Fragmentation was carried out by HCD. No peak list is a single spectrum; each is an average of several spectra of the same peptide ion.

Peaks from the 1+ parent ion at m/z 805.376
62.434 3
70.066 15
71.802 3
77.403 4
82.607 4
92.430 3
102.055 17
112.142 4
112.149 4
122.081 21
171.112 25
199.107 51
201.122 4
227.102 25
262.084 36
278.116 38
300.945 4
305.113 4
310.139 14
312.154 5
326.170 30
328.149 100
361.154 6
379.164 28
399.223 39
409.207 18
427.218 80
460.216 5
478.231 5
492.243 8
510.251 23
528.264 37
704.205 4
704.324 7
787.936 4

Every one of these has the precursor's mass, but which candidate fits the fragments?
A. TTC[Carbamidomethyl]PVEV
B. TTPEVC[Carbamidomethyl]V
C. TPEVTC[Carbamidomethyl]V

C
b and y ion matches: 1 for A, 3 for B and 8 for C.

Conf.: 0.99
Assigned peaks:
mz,ion
70.07,imm. P
102.06,imm. E
171.11,a2
199.11,b2
201.12,int. VT
227.10,int. PE
262.08,int. TC[Carbamidomethyl]
278.12,y2
326.17,int. PEV
328.15,b3
361.15,y3-H2O
379.16,y3
399.22,a4
409.21,b4-H2O
427.22,b4
460.22,y4-H2O
478.23,y4
510.25,b5-H2O
528.26,b5
704.32,y6